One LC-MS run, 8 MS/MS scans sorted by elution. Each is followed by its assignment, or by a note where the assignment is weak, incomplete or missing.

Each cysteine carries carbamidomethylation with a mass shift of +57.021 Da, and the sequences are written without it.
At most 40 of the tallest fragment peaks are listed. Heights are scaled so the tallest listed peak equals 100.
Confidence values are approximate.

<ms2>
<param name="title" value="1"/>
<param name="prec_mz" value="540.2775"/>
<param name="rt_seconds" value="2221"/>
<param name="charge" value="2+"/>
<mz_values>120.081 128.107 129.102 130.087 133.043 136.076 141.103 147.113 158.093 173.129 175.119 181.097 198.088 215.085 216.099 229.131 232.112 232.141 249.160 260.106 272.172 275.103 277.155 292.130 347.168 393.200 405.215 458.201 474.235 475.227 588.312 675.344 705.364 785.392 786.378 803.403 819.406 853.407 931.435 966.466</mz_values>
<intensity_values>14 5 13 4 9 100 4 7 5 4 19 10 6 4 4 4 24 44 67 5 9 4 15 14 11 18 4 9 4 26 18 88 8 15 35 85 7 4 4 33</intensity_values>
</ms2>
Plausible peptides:
1. IYQSIQDGR (confidence 99%)
Fragment assignments:
mz,ion
136.076,imm(Y)
158.093,y1-NH3
175.119,y1
198.088,int(QS-H2O)
216.099,int(QS)
232.141,y2
249.160,a2
277.155,b2
292.130,int(YQ)
347.168,y3
393.200,y7-H2O^2
405.215,b3
458.201,y4-NH3
474.235,b4-H2O
475.227,y4
588.312,y5
675.344,y6
785.392,y7-H2O
786.378,y7-NH3
803.403,y7
966.466,y8

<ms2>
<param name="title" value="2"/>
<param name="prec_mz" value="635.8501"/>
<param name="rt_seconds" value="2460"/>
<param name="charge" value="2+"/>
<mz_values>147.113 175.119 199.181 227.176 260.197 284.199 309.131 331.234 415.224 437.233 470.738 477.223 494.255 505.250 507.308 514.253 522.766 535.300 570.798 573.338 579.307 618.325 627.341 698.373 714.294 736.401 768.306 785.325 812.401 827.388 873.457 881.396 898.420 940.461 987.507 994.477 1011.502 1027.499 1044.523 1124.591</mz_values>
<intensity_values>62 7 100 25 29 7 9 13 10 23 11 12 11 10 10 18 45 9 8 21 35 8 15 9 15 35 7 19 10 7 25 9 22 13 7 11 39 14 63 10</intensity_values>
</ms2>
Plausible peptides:
1. LIGNHYNQALK (confidence 99%)
Fragment assignments:
mz,ion
147.113,y1
199.181,a2
227.176,b2
260.197,y2
284.199,b3
309.131,int(GNH)
331.234,y3
437.233,y7^2
470.738,b8^2
494.255,y8^2
507.308,a5
514.253,y9-NH3^2
522.766,y9^2
535.300,b5
570.798,y10-NH3^2
573.338,y5
579.307,y10^2
627.341,precursor-NH3^2
736.401,y6
812.401,b7
873.457,y7
940.461,b8
987.507,y8
994.477,b9-NH3
1011.502,b9
1027.499,y9-NH3
1044.523,y9
1124.591,b10

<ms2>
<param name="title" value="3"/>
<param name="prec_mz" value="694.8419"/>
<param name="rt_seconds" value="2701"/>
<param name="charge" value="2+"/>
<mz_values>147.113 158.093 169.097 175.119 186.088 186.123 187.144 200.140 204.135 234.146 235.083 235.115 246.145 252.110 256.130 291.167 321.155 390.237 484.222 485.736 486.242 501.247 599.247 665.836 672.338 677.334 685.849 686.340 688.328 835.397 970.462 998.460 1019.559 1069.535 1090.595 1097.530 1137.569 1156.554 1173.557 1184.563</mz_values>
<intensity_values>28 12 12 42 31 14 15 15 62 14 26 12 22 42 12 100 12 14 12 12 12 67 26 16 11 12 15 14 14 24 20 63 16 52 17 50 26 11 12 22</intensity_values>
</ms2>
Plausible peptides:
1. NHPHWDVENIK (confidence 60%)
2. none of these (confidence 40%)
Fragment assignments:
mz,ion
147.113,y1
235.083,b2-NH3
252.110,b2
1137.569,y9

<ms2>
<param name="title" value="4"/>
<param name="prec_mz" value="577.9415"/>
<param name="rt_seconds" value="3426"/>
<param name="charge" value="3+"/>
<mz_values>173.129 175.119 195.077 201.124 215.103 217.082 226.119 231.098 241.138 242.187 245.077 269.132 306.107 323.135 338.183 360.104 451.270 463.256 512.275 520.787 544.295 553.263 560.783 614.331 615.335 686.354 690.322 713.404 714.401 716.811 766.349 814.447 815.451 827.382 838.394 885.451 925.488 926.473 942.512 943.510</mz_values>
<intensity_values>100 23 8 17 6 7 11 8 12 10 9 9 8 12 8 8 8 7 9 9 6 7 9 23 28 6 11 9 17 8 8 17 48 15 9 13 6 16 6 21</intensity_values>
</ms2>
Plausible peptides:
1. SIVDEDFVHHNYEK (confidence 90%)
Fragment assignments:
mz,ion
173.129,a2
201.124,b2
360.104,int(DED)
553.263,y4
690.322,y5
716.811,y11^2
766.349,y12^2
827.382,y6
Likely also present: NPQTVYLYR/2 at m/z 577.31, with y1 175.119, y2 338.183, y3 451.270, y4 614.331, y5 713.404, y6 814.447, y7 942.512

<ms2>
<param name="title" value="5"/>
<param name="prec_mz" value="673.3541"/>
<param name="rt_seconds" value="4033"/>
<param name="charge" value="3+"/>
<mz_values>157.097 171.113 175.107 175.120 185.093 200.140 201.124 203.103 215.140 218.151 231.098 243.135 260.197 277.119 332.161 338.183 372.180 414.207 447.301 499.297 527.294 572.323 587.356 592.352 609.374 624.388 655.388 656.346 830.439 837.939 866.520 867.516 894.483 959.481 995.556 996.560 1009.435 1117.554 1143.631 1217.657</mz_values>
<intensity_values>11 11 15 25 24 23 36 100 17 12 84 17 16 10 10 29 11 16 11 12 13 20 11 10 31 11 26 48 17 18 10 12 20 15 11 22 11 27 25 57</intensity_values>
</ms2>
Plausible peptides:
1. TEIEEAKPNGALDEVFKK (confidence 60%)
2. none of these (confidence 40%)
Fragment assignments:
mz,ion
203.103,a2
231.098,b2
837.939,y15^2
894.483,y16^2
1217.657,y11

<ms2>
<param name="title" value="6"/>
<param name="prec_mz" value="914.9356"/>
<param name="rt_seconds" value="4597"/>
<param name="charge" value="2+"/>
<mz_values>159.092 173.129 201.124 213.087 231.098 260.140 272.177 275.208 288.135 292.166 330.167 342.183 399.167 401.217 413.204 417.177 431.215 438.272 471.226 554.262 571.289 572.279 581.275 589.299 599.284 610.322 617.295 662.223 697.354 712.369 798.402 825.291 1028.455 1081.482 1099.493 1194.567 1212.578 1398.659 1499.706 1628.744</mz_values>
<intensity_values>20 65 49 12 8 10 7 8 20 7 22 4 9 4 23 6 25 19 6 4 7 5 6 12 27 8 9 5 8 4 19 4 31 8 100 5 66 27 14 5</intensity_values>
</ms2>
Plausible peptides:
1. SLETWIADDTSGDYKK (confidence 99%)
Fragment assignments:
mz,ion
159.092,imm(W)
173.129,a2
201.124,b2
213.087,int(ET-H2O)
231.098,int(ET)
260.140,int(TW-CO)
275.208,y2
288.135,int(TW)
292.166,int(YK)
330.167,b3
399.167,int(ETW-H2O)
401.217,int(TWI)
413.204,b4-H2O
417.177,int(ETW)
431.215,b4
438.272,y3
589.299,a5
599.284,b5-H2O
610.322,y5
617.295,b5
697.354,y6
712.369,b6-H2O
798.402,y7
1028.455,y9
1081.482,y10-H2O
1099.493,y10
1194.567,y11-H2O
1212.578,y11
1398.659,y12
1499.706,y13
1628.744,y14

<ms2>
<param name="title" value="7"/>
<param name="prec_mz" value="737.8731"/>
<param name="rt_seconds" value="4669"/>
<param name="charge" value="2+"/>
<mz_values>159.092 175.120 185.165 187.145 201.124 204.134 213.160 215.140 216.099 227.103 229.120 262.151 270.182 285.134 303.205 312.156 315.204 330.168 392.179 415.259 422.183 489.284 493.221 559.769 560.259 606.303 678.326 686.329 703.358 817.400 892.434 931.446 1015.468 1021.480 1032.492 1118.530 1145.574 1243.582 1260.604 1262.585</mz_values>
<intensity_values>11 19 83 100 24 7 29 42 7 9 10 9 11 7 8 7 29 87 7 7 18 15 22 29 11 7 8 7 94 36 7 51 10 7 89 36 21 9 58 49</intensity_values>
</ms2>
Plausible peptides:
1. TLDITNNPLACSR (confidence 99%)
Fragment assignments:
mz,ion
175.120,y1
187.145,a2
201.124,int(LD-CO)
215.140,b2
216.099,int(TN)
229.120,int(LD)
262.151,y2
312.156,b3-H2O
330.168,b3
422.183,y3
493.221,y4
606.303,y5
686.329,y6-NH3
703.358,y6
817.400,y7
931.446,y8
1015.468,y9-NH3
1032.492,y9
1145.574,y10
1243.582,y11-NH3
1260.604,y11

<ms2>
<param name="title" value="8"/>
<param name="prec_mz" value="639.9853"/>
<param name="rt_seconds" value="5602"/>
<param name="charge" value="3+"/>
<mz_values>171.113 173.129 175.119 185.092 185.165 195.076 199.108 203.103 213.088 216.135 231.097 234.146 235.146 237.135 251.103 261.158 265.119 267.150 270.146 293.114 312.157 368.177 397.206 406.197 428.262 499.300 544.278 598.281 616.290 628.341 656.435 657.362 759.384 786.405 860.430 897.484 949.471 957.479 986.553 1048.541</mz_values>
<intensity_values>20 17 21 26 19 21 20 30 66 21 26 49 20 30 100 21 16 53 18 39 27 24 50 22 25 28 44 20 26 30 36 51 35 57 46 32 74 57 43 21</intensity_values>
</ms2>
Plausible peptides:
1. VHMFTPFTPTMEAPGVR (confidence 99%)
Fragment assignments:
mz,ion
175.119,y1
237.135,b2
368.177,b3
428.262,y4
499.300,y5
598.281,b5-H2O
616.290,b5
628.341,y6
759.384,y7
860.430,y8
957.479,y9
Likely also present: ETVYELFYSK/2 at m/z 639.82, with b2 231.097, y2 234.146, y3 397.206, y4 544.278, y5 657.362, y6 786.405, y7 949.471, y8 1048.541

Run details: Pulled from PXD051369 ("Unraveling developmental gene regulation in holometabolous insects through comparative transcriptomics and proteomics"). The analysed material came from Bombyx mori. Enzyme: trypsin. Run on Orbitrap Exploris 480, fragmented with HCD.